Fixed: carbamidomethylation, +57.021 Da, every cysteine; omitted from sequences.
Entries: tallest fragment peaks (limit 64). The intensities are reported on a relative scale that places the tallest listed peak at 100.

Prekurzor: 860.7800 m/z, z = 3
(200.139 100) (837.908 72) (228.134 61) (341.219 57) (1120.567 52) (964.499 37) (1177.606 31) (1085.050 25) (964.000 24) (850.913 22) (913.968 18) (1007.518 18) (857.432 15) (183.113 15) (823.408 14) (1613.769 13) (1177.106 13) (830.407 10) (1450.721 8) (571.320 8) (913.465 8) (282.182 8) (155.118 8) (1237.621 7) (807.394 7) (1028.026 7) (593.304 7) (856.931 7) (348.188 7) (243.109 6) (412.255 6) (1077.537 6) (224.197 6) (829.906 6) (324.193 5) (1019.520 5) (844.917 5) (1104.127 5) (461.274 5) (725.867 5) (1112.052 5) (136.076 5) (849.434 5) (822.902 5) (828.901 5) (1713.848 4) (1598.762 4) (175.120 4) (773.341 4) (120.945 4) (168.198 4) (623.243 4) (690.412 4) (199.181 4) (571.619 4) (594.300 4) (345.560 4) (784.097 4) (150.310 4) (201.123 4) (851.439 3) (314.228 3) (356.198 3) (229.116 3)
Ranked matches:
  NLLANQTLVYSQDLGEMTKLNSK | 0.99
Explained intensity: 62%
Cleavages seen: 13 of 22
Protein: Outer kinetochore KNL1 complex subunit KNL1 (KNL1, Q8NG31)
Position in protein: 1423-1445
Residues the ladder does not order: N1-L2, S11-L14, G15-M17, T18-K19, N21-K23
Annotation: 348.188 y3+, 461.274 y4+, 690.412 y6+, 1007.518 y9+, 1450.721 y13+, 725.867 y13++, 1613.769 y14+, 807.394 y14++, 856.931 y15++, 913.465 y16++, 964.000 y17++, 1028.026 y18++, 1085.050 y19++, 1120.567 y20++, 1177.106 y21++, 228.134 b2+, 341.219 b3+, 412.255 b4+, 1019.520 y18-NH3++, 1112.052 y20-NH3++, 324.193 b3-NH3+, 200.139 a2+, 243.109 NQ internal, 136.076 immonium Y, 964.499 y17++ isotope, 1177.606 y21++ isotope

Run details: Derived from Homo sapiens. Enzymatic digestion was performed using trypsin. Fragmentation type: HCD.